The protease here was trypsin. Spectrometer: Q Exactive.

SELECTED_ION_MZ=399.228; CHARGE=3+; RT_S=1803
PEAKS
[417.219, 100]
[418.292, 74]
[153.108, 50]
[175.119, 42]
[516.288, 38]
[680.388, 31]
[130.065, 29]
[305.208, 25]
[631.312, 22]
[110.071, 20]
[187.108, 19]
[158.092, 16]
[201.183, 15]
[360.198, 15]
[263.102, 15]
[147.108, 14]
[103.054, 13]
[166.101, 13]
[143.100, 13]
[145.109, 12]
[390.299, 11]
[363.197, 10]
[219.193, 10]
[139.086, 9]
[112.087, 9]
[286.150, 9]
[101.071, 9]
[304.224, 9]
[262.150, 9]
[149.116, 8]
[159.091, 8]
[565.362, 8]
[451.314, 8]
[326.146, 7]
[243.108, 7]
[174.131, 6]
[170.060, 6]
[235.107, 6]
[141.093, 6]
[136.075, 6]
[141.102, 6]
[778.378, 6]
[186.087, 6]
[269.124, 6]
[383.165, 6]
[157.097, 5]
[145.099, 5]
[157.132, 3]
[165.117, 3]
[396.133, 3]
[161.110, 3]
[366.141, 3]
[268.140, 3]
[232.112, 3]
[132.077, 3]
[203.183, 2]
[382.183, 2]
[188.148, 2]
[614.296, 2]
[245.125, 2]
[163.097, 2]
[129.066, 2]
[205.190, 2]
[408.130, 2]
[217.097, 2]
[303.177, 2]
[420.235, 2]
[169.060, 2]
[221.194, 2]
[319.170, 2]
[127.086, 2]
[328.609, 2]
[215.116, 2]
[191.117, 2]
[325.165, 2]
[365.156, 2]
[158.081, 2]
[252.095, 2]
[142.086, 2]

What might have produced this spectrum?
(itraq8)-LFDVGGQR 0.99

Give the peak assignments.
y1 at 175.119 | y2 at 303.177 | y3 at 360.198 | y4 at 417.219 | y5 at 516.288 | y6 at 631.312 | y7 at 778.378 | b1 at 418.292 | b2 at 565.362 | b3 at 680.388 | y1-NH3 at 158.092 | y2-NH3 at 286.150 | a1 at 390.299 | internal VG at 157.097 | internal GQ at 186.087 | internal FD-CO at 235.107 | internal GGQ at 243.108 | internal FD at 263.102 | imm. Q at 101.071 | imm. R-NH3 at 112.087

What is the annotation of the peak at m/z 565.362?
The peak at m/z 565.362 comes from b2, that is, the first 2 residues (LF), charge 1+.